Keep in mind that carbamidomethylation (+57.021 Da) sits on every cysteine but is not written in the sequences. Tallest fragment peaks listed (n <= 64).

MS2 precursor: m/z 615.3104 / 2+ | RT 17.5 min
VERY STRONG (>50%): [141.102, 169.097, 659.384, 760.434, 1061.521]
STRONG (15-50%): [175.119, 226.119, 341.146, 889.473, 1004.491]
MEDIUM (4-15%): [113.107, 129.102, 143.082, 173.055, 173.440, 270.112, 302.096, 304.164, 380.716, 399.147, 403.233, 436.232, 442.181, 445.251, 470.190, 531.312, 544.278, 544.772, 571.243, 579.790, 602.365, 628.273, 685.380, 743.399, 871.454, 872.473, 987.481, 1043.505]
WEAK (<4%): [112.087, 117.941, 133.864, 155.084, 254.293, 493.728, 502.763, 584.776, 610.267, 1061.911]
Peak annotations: imm(R-17) 112.087, a2 141.102, b2 169.097, int GD 173.055, y1 175.119, b3 226.119, y2 304.164, b4 341.146, y7^2+ 380.716, y3 403.233, y8-18^2+ 436.232, b5 470.190, y9^2+ 502.763, b6 571.243, y5 602.365, y6 659.384, y7-17 743.399, y7 760.434, y8-18 871.454, y8 889.473, y9-17 987.481, y9 1004.491, y10-18 1043.505, y10 1061.521
Best candidate: (+26.02)-AAGDETGAKVER (favoured)

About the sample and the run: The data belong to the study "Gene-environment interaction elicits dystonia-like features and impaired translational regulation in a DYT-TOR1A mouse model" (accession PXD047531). Organism(s): Mus musculus. The study tests whether a peripheral nerve crush injury triggers dystonia-like movement in mice carrying the DYT-TOR1A knock-in mutation, compared with wild-type mice. Cortex, striatum and cerebellum from injured and naive animals were profiled by proteomics as part of a multi-omic analysis. Conditions of this sample: material: cerebral cortex; treatment: naive (no nerve injury); fraction: 5. The sample was digested using trypsin. Instrument and fragmentation method: Orbitrap Fusion, HCD.